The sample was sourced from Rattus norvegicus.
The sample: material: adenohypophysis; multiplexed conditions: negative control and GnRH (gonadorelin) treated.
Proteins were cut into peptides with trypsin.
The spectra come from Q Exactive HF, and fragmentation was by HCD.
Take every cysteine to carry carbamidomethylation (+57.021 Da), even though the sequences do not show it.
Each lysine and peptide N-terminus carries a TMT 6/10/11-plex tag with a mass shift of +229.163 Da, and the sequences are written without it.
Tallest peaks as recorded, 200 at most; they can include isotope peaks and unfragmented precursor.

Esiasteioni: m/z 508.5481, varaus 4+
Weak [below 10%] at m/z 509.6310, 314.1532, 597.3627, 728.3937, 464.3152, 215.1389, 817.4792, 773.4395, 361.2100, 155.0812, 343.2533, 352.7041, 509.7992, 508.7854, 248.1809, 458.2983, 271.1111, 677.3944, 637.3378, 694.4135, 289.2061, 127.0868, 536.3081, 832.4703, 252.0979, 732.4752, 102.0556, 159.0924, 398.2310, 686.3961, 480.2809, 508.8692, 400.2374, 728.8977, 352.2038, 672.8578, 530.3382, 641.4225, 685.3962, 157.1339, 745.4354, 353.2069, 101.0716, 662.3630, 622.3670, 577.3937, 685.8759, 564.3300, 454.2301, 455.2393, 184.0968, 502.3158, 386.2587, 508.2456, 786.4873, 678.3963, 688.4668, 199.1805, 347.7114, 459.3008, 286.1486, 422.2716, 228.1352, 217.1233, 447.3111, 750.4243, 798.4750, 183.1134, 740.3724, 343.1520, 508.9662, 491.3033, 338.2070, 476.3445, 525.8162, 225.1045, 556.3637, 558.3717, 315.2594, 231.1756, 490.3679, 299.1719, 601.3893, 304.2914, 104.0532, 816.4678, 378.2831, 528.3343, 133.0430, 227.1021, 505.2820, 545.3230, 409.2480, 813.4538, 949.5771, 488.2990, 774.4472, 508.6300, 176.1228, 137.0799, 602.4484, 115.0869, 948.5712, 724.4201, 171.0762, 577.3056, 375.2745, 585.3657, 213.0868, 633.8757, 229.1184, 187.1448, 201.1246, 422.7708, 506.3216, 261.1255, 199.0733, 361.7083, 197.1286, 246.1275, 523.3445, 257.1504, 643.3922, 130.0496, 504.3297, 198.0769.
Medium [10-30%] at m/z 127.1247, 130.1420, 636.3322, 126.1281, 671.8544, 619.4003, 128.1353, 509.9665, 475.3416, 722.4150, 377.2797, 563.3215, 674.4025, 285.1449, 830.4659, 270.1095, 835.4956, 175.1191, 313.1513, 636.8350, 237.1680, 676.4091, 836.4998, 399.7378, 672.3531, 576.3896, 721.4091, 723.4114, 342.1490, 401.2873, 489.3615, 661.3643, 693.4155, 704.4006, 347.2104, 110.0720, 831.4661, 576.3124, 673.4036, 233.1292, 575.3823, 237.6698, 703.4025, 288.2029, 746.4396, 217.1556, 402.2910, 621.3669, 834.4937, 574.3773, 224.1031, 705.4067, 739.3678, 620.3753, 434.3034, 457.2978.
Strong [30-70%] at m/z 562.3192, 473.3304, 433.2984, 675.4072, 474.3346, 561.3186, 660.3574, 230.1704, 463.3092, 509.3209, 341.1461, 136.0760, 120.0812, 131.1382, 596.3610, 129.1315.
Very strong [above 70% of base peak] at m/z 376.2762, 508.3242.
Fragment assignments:
120.0812,imm F
126.1281,reporter ion
127.1247,reporter ion
128.1353,reporter ion
129.1315,reporter ion
130.1420,reporter ion
131.1382,reporter ion
230.1704,tag ion
231.1756,tag ion M+1
376.2762,y1
377.2797,y1 M+1
378.2831,y1 M+2
399.7378,b5²⁺
400.2374,b5²⁺ M+1
463.3092,y2
464.3152,y2 M+1
505.2820,b7²⁺
576.3896,y3
577.3937,y3 M+1
636.3322,b9²⁺
636.8350,b9²⁺ M+1
637.3378,b9²⁺ M+2
671.8544,b10²⁺
672.3531,b10²⁺ M+1
672.8578,b10²⁺ M+2
728.3937,b11²⁺
728.8977,b11²⁺ M+1
798.4750,b5
Plausible peptides:
  SLRPDPNFDALISK | fairly high, 90%
Formula: C86[13C]8H153N21[15N]2O26
Monoisotopic mass: 2030.1566 Da
Explained intensity: 25%
Bonds covered: 7 of 13
Neutral mass: 2030.163 Da
Order not fixed by the main ion series: S1-D5, P6-N7, F8-D9